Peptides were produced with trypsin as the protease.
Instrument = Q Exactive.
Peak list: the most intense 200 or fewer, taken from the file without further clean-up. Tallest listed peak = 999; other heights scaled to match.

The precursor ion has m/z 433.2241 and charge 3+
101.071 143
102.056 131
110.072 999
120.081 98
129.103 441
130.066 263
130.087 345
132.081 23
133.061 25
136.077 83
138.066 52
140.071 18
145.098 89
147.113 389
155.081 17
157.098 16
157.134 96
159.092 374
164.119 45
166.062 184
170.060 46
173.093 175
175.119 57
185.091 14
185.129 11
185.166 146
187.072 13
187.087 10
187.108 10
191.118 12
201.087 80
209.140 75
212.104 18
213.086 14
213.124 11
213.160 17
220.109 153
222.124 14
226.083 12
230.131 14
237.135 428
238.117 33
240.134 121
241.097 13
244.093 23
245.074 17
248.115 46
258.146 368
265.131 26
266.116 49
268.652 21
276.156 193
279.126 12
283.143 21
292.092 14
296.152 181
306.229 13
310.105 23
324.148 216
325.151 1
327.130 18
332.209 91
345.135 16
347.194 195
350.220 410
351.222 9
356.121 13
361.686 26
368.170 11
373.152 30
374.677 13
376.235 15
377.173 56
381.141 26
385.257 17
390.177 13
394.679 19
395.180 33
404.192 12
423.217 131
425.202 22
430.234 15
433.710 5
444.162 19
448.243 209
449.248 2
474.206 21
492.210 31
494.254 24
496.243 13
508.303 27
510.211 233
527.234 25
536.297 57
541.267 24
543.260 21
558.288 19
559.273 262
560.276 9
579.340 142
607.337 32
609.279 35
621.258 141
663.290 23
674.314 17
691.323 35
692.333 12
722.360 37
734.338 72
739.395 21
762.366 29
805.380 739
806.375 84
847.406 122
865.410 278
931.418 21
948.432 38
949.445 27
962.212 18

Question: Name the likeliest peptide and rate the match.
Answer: LVHWADQTAEK (99%)

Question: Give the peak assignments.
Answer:
  101.071 imm. Q
  102.056 imm. E
  110.072 imm. H
  129.103 y1-H2O
  130.087 y1-NH3
  145.098 internal TA-CO
  147.113 y1
  155.081 internal TA-H2O
  159.092 imm. W
  173.093 internal TA
  185.166 a2
  187.072 internal AD
  201.087 internal AE
  209.140 internal VH-CO
  213.160 b2
  237.135 internal VH
  244.093 internal DQ
  258.146 y2-H2O
  268.652 b4^2
  276.156 y2
  296.152 internal HW-CO
  324.148 internal HW
  325.151 internal HW+i
  332.209 b3-H2O
  347.194 y3
  350.220 b3
  351.222 b3+i
  361.686 b6^2
  373.152 internal WAD
  395.180 internal HWA
  423.217 internal VHW
  430.234 y4-H2O
  448.243 y4
  449.248 y4+i
  494.254 internal VHWA
  508.303 a4
  510.211 internal HWAD
  536.297 b4
  543.260 y9^2
  558.288 y5-H2O
  559.273 y5-NH3
  560.276 y5-NH3+i
  579.340 a5
  607.337 b5
  691.323 y6
  692.333 y6+i
  722.360 b6
  762.366 y7
  931.418 y8-NH3

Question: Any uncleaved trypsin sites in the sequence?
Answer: Zero.

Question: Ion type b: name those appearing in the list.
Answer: b2, b3, b4, b5 and b6.